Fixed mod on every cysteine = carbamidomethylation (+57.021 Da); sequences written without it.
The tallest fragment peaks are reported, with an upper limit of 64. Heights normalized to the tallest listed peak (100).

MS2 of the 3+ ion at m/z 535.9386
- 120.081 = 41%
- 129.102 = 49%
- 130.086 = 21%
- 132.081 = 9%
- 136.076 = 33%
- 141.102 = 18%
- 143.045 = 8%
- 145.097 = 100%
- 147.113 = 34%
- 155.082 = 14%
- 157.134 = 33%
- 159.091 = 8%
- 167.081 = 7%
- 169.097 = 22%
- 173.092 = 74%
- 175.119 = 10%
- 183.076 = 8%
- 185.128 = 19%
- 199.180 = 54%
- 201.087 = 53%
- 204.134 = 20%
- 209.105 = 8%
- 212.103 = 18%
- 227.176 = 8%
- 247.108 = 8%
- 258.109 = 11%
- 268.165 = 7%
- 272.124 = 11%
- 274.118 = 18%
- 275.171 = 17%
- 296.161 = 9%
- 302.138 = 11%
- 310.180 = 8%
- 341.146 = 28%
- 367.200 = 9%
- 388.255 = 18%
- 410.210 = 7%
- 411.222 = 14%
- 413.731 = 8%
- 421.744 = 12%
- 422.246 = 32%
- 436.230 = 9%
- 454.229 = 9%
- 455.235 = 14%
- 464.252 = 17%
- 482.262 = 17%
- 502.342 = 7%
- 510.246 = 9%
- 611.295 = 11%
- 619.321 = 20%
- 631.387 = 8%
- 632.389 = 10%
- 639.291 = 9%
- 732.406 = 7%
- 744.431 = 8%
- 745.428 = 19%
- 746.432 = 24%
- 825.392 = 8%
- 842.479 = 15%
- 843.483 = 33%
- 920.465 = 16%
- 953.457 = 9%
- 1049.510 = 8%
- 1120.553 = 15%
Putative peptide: TAEAIAEGMLHATYK [0.99]
Molecular formula: C70H112N18O23S | Share of listed intensity explained: 40% | Bonds covered: 11 of 14 | Protein match: Probable cytosol aminopeptidase (pepA, Q73QZ3) | Protein positions: 103-117 | Measured neutral mass: 1604.794 Da
Marked peaks: 129.102 y1-H2O, 130.086 y1-NH3, 136.076 imm Y, 145.097 a2, 147.113 y1, 155.082 b2-H2O, 173.092 b2, 258.109 internal-AEG, 272.124 internal-AEA, 302.138 b3, 310.180 y2, 411.222 y3, 464.252 y4-H2O, 482.262 y4, 619.321 y5, 732.406 y6, 920.465 y8, 1049.510 y9, 1120.553 y10

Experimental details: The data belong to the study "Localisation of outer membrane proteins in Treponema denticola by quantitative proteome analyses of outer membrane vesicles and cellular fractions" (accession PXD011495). Sampled organism(s): Treponema denticola ATCC 35405. Conditions of this sample: strain: ATCC 35405. The protease here was trypsin. For these measurements the instrument was Q Exactive.